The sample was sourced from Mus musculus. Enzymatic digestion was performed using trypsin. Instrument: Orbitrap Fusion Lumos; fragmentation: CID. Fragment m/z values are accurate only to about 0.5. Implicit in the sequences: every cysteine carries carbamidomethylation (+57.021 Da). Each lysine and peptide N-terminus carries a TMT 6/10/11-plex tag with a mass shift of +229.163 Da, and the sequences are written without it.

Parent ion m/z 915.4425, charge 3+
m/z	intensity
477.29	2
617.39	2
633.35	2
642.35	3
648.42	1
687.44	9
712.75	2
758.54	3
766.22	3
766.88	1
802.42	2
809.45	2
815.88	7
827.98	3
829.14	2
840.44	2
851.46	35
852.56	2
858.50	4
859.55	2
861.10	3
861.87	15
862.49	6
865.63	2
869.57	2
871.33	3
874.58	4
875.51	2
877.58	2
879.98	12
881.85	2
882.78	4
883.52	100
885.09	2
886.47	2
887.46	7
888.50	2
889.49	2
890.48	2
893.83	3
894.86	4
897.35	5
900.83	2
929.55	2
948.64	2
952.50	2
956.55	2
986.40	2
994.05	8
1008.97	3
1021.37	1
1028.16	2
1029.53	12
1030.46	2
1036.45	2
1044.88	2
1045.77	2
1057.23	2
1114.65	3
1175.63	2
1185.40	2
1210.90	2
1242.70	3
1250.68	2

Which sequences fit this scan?
EEPDMCGHGCEVQVEAPITK
Conf.: 0.99

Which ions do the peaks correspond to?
{"687.44": "y4", "758.54": "y5", "766.22": "b11 2+", "815.88": "b12 2+", "879.98": "b13 2+", "887.46": "y6", "888.50": "y6 13C", "929.55": "b14 2+", "994.05": "b15 2+", "1029.53": "b16 2+", "1114.65": "y8"}

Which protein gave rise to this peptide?
Lipopolysaccharide-responsive and beige-like anchor protein (Lrba, Q9ESE1), residues 1140 to 1159.

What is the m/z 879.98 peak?
m/z 879.98: b13 2+, the first 13 residues (EEPDMCGHGCEVQ), charge 2+.

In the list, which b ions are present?
b11, b12, b13, b14, b15 and b16.